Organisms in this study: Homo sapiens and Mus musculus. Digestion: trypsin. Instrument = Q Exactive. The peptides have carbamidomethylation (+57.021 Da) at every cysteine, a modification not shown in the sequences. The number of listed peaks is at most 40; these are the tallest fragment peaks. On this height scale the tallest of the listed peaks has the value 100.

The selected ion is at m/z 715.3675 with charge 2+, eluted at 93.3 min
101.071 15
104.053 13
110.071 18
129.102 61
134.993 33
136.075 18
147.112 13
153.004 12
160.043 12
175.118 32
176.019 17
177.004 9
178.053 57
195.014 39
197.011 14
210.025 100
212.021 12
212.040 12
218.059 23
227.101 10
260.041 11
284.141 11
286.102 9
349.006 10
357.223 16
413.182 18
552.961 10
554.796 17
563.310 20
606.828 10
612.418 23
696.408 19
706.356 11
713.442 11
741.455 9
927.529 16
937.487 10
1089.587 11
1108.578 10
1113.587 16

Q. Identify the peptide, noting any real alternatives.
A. GCVDAWEPKVLR
Match confidence: very high, 99%

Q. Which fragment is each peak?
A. y1 (175.118); b2 (218.059); y10²⁺ (606.828); y5 (612.418); precursor-H2O²⁺ (706.356); y6 (741.455); y7 (927.529); y9 (1113.587)

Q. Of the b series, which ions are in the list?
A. b2.

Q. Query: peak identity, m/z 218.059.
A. Peak at m/z 218.059, assigned b2: the first 2 residues (GC), charge 1+.

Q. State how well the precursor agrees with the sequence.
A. Error +1.5 ppm vs. calculated m/z 715.3665.